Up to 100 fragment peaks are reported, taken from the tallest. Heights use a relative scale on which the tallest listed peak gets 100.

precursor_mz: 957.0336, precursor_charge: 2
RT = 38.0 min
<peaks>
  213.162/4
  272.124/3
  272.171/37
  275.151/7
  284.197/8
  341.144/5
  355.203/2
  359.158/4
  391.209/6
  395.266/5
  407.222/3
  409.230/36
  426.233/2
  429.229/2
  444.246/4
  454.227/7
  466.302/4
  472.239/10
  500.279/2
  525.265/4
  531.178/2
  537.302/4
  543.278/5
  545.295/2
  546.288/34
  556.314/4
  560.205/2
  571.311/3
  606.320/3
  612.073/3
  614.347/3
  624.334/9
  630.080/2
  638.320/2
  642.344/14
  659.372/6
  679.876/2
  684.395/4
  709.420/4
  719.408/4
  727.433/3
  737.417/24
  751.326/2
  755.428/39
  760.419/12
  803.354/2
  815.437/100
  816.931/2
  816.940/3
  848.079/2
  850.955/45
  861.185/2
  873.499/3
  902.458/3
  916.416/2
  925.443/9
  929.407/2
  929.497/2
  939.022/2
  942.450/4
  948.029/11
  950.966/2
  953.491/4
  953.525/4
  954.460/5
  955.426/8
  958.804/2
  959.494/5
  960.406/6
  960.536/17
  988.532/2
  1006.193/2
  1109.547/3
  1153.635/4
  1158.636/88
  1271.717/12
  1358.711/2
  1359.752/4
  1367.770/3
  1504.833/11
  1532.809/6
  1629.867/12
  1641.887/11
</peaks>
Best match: VIAPSSSLPTSLTIHHPR (prob. 99%)
Formula: C85H141N25O25
Bonds covered: 13 of 17
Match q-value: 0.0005
Organism: Homo sapiens
Precursor neutral mass: 1912.053 Da
Fragment matches: b2+ 213.162, int(PSS) 272.124, y2+ 272.171, b3+ 284.197, int(PSSS) 359.158, y3+ 409.230, int(PSSSL) 472.239, b6-H2O+ 537.302, y4+ 546.288, y10-NH3++ 571.311, a7+ 614.347, b7-H2O+ 624.334, b7+ 642.344, y5+ 659.372, y12++ 679.876, a8+ 727.433, b8-H2O+ 737.417, b8+ 755.428, y6+ 760.419, y15++ 815.437, y16++ 850.955, y7+ 873.499, prec-H2O++ 948.029, b10+ 953.525, y8+ 960.536, b12+ 1153.635, y10+ 1158.636, y11+ 1271.717, b14+ 1367.770, b15+ 1504.833, y14+ 1532.809, y15+ 1629.867, b16+ 1641.887

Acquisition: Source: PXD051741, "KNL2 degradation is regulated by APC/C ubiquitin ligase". The sample derives from Arabidopsis thaliana. Conditions of this sample: extract: IgG bead affinity purification, in-gel tryptic digest. The sample was digested using trypsin. The instrument used was maXis.